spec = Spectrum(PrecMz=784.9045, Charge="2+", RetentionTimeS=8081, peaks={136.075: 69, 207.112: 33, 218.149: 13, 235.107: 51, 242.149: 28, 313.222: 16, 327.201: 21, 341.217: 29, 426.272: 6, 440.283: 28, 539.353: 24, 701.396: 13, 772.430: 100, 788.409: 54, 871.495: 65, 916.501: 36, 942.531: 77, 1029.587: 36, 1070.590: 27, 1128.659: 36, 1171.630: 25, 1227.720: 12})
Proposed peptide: AYYTQAVAQDVALR (confident)
Elemental formula: C70H109N19O22
Theoretical neutral mass: 1567.7995 Da
Precursor error: -3.2 ppm
Bonds covered: 7 of 13
Organism: Pseudomonas putida
Measured neutral mass: 1567.794 Da
Labelled peaks: imm(Y) at 136.075, a2 at 207.112, b2 at 235.107, y6 at 701.396, y7 at 772.430, y8 at 871.495, y9 at 942.531, y10 at 1070.590, y11 at 1171.630
Probably co-isolated: IGAVVVLKGGDVELAK (2+), giving y2 at 218.149, b3 at 242.149, b4 at 341.217, b5 at 440.283, b6 at 539.353, y8 at 788.409, y9 at 916.501, y10 at 1029.587, y11 at 1128.659, y12 at 1227.720

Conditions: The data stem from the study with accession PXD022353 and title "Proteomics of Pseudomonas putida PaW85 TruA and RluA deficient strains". The analysed material came from Pseudomonas putida KT2440. Recorded for this sample: strain: PaW85 (KT2440 isogenic); material: whole cells; genotype: wild type; medium: M9 glucose + casamino acids; time: mid-log phase. The digestion used trypsin. The spectra were recorded on LTQ Orbitrap XL.